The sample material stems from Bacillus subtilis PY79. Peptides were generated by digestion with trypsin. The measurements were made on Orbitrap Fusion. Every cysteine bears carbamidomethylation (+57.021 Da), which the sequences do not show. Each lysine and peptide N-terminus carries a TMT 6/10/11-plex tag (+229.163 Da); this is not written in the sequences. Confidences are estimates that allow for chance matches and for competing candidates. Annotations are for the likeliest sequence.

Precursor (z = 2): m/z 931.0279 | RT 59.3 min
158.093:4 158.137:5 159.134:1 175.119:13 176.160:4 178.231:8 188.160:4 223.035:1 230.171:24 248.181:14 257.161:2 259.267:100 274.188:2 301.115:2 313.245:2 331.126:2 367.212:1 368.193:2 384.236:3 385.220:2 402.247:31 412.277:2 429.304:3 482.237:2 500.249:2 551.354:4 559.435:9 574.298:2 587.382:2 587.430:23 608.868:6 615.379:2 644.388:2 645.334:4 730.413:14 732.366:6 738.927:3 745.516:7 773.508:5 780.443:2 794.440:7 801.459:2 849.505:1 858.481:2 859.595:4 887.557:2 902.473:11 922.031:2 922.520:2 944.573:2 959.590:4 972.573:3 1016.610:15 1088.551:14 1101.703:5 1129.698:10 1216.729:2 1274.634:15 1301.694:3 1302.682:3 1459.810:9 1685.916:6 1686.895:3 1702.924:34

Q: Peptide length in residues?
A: 12 residues long.

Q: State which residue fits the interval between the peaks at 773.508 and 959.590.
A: Peak-to-peak difference 186.082; matches tryptophan (W), residue mass 186.079.

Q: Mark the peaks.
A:
175.12: y1
274.19: y2
402.25: y3
574.30: y5
645.33: y6
732.37: y7
902.47: y9
1088.55: y10
1274.63: y11
587.43: b1
773.51: b2
959.59: b3
1016.61: b4
1129.70: b5
1216.73: b6
608.87: b6^2+
644.39: b7^2+
1459.81: b9
730.41: b9^2+
794.44: b10^2+
158.09: y1-17
257.16: y2-17
384.24: y3-18
385.22: y3-17
500.25: y4-17
559.44: a1
745.52: a2
1101.70: a5
922.03: parent-18^2+
922.52: parent-17^2+
301.12: int. GDQ
331.13: int. SAGD
230.17: whole tag

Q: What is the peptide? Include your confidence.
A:
- KWWGISAGDQVR (0.99)

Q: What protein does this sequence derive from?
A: Probable hydrolase YhcX (yhcX, P54608), residues 354 to 365.

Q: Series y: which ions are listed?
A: y1, y2, y3, y5, y6, y7, y9, y10 and y11.